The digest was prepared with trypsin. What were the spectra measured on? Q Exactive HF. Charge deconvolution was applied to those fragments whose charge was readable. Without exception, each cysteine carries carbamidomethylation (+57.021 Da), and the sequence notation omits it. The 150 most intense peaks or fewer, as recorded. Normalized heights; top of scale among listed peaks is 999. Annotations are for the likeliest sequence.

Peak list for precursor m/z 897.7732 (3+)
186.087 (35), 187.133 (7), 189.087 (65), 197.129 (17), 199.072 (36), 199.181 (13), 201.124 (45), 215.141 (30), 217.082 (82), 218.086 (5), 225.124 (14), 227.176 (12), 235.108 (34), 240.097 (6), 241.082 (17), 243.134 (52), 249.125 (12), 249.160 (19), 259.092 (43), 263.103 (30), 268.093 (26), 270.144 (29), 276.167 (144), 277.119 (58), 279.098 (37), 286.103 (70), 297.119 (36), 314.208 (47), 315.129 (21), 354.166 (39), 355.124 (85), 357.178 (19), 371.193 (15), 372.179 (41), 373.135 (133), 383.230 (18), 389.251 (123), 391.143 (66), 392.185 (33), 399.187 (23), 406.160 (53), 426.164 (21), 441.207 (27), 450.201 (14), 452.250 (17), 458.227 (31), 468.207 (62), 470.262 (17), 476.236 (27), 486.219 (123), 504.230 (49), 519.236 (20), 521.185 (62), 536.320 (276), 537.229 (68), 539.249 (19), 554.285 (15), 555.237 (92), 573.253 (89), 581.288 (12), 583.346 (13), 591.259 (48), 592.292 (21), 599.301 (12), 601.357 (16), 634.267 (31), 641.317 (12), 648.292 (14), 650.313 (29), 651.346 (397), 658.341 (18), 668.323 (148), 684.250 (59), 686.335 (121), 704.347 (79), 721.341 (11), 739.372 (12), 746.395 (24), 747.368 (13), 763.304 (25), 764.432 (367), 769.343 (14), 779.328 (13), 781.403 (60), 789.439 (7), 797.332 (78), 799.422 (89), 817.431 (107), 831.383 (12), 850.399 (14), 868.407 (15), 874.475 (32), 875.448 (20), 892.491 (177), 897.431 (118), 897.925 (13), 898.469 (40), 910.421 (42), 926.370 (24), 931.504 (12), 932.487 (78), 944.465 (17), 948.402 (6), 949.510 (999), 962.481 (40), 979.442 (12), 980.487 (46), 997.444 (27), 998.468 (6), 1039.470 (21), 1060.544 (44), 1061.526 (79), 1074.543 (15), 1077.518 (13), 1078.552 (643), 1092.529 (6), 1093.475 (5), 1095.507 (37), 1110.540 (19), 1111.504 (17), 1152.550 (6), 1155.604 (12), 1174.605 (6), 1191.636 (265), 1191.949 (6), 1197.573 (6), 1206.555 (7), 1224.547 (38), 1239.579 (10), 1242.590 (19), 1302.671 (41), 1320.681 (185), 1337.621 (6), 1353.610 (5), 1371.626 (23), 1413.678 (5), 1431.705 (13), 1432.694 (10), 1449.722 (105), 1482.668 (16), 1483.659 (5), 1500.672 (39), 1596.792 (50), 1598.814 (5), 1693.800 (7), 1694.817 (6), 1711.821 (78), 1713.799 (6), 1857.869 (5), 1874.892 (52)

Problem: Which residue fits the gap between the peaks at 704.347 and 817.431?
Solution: The difference is 113.084, which corresponds to leucine or isoleucine (L/I), residue mass 113.084.

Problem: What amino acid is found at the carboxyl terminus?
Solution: Arginine (R)

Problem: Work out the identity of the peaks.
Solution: 276.167 [y2] | 389.251 [y3] | 536.320 [y4] | 651.346 [y5] | 764.432 [y6] | 892.491 [y7] | 949.510 [y8] | 1078.552 [y9] | 1191.636 [y10] | 1320.681 [y11] | 1449.722 [y12] | 1596.792 [y13] | 1711.821 [y14] | 1874.892 [y15] | 217.082 [b2] | 391.143 [b4] | 504.230 [b5] | 591.259 [b6] | 704.347 [b7] | 817.431 [b8] | 980.487 [b9] | 1242.590 [b11] | 1371.626 [b12] | 1500.672 [b13] | 874.475 [y7-18] | 931.504 [y8-18] | 932.487 [y8-17] | 1060.544 [y9-18] | 1061.526 [y9-17] | 1174.605 [y10-17] | 1302.671 [y11-18] | 1431.705 [y12-18] | 1693.800 [y14-18] | 1857.869 [y15-17] | 199.072 [b2-18] | 286.103 [b3-18] | 373.135 [b4-18] | 486.219 [b5-18] | 573.253 [b6-18] | 686.335 [b7-18] | 799.422 [b8-18] | 962.481 [b9-18] | 1077.518 [b10-18] | 1353.610 [b12-18] | 1482.668 [b13-18] | 189.087 [a2] | 476.236 [a5] | 789.439 [a8] | 186.087 [int GQ] | 197.129 [int LT-18] | 199.181 [int LL-28] | 201.124 [int SL] | 215.141 [int LT] | 225.124 [int EL-18] | 227.176 [int LL] | 235.108 [int DF-28] | 241.082 [int EE-18] | 243.134 [int EL] | 249.125 [int FE-28] | 259.092 [int EE] | 263.103 [int DF] | 277.119 [int FE] | 279.098 [int YD] | 297.119 [int EGQ-18] | 314.208 [int LSL] | 315.129 [int EGQ] | 354.166 [int EEL-18] | 357.178 [int QLD] | 372.179 [int EEL] | 392.185 [int LYD] | 406.160 [int FEE] | 426.164 [int YDF] | 521.185 [int DFEE] | 539.249 [int LYDF] | 218.086 [b2+i] | 1483.659 [b13-18+i] | 1694.817 [y14-18+i]

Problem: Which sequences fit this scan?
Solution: DTSSLSLLYDFEELEGQLDFLTR
Certainty: 99%

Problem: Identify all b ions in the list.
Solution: b2, b4, b5, b6, b7, b8, b9, b11, b12 and b13.

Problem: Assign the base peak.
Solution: Peak m/z 949.510 -> y8: the last 8 residues (GQLDFLTR), charge 1+.

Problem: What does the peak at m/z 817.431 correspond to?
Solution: m/z 817.431 is identified as b8, representing the first 8 residues (DTSSLSLL), charge 1+.